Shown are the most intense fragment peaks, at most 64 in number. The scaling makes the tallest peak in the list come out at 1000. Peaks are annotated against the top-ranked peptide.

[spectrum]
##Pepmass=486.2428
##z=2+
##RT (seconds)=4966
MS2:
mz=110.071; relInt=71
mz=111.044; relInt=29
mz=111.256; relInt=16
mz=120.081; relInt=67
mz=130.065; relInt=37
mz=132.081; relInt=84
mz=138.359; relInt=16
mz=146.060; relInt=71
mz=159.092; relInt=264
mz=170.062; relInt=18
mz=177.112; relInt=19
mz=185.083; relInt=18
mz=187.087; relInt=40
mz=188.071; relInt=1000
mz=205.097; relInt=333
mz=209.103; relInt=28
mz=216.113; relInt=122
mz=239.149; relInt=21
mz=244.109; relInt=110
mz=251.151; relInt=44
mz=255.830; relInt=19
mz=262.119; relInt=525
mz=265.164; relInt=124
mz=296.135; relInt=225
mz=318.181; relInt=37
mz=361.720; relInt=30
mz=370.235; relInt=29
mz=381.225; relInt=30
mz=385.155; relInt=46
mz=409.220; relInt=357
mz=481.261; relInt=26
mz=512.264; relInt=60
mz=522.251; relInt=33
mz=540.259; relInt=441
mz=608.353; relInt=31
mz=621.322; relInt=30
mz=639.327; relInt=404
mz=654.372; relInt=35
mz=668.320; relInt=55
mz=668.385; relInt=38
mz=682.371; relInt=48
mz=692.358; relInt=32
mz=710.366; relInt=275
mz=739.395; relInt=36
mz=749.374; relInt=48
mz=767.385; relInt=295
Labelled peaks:
- 262.119: y2
- 540.259: b5
- 639.327: b6
- 409.220: b4
- 205.097: y1
- 767.385: b8
- 710.366: b7
- 159.092: immonium W
- 296.135: b3
- 244.109: y2-H2O
- 110.071: immonium H
- 512.264: a5
- 749.374: b8-H2O
- 682.371: a7
- 251.151: HL internal
- 187.087: y1-H2O
- 739.395: a8
- 522.251: b5-H2O
- 692.358: b7-H2O
- 621.322: b6-H2O
- 381.225: a4
- 209.103: AH internal
- 481.261: HLMV internal
Proposed sequence: SAHLMVAGW
Estimated confidence: 0.99
Next best: none
Mods: none | Theoretical neutral mass: 970.4695 Da | Matched intensity: 66% | Organism: Homo sapiens | Precursor neutral mass: 970.471 Da | Order not shown by the fragments: S1-H3

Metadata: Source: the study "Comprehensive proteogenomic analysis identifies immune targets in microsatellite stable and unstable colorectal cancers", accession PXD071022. The sample comes from Homo sapiens. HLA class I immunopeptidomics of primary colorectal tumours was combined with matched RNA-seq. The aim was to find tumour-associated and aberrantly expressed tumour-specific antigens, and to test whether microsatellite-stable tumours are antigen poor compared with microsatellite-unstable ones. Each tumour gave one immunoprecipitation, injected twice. The sample: material: primary tumor tissue (colon); clinical group: colorectal adenocarcinoma; extract: HLA class I peptides (W6/32 immunoprecipitation). The peptides under study were measured in the absence of a protease digestion step. The peptides were measured on Orbitrap Ascend.